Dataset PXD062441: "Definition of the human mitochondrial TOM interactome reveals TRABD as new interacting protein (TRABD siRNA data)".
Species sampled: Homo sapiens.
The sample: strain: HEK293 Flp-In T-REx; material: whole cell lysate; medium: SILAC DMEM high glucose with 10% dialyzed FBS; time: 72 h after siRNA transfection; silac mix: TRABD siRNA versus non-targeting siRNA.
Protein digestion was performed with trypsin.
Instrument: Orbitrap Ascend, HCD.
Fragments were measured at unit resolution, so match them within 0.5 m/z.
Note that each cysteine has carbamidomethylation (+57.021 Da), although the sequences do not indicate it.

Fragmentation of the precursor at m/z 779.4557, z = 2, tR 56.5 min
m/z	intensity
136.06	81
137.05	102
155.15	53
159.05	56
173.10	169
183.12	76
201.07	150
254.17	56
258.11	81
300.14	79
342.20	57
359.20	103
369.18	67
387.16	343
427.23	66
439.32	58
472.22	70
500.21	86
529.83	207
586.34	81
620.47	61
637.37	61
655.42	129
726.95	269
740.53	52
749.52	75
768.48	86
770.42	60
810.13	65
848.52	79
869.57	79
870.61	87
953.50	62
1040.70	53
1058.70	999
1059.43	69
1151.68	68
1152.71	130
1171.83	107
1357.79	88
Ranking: {"SLGEIPIVESEIK(+8)K(+8)": "99%"}
Molecular formula: C57[13C]12H120N12[15N]4O23
Precursor error: -1.8 ppm
Cleavages seen: 8 of 13
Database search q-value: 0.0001
Protein match: Coatomer subunit beta (COPB1, P53618)
Protein positions: 482-495
Species: Homo sapiens
Peak assignments:
155.15: y1
620.47: y5
749.52: y6
848.52: y7
1058.70: y9
529.83: y9^2
1171.83: y10
586.34: y10^2
1357.79: y12
201.07: b2
258.11: b3
387.16: b4
500.21: b5
137.05: y1-H2O
1040.70: y9-H2O
726.95: y13-H2O^2
183.12: b2-H2O
369.18: b4-H2O
173.10: a2
359.20: a4
770.42: prec-H2O^2